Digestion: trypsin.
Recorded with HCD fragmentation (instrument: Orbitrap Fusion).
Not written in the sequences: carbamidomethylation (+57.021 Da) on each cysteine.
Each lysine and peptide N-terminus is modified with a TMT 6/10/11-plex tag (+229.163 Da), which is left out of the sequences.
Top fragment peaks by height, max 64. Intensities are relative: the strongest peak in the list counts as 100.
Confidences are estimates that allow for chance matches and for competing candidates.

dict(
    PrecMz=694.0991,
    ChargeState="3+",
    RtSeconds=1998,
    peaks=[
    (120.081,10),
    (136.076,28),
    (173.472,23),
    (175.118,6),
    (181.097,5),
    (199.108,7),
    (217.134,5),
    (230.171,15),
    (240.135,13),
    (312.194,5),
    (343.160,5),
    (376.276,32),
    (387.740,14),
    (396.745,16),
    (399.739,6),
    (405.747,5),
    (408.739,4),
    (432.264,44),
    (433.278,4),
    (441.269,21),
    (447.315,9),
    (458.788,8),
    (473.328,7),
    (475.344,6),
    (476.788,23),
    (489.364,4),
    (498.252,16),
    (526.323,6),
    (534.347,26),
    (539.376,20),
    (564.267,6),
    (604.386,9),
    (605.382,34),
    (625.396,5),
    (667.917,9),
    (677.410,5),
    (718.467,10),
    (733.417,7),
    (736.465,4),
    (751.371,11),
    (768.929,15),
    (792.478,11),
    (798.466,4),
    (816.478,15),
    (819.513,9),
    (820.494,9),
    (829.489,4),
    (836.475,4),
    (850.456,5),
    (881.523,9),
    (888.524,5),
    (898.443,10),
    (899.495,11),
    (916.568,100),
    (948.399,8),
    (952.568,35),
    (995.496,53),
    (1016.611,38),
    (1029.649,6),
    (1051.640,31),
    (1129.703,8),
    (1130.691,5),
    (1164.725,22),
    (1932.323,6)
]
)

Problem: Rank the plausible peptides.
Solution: VPLPSSAAVIPTIASAK
Confidence in the match: firm

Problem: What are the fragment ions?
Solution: 376.276 = y1, 447.315 = y2, 534.347 = y3, 605.382 = y4, 718.467 = y5, 819.513 = y6, 916.568 = y7, 458.788 = y7++, 1029.649 = y8, 539.376 = b3, 881.523 = b7, 952.568 = b8, 1051.640 = b9, 1164.725 = b10, 792.478 = b6-H2O, 312.194 = int(IPT), 343.160 = int(PSSA), 230.171 = cleaved tag

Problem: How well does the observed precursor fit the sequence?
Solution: The expected m/z is 694.0976, making the error +2.2 ppm.

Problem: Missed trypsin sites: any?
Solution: Zero.

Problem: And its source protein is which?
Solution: Uncharacterized protein (CHLRE_18g750047v5, A0A2K3CNK7), residues 1170 to 1186 (other genes whose proteins hold it: 1).

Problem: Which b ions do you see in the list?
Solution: b3, b7, b8, b9 and b10.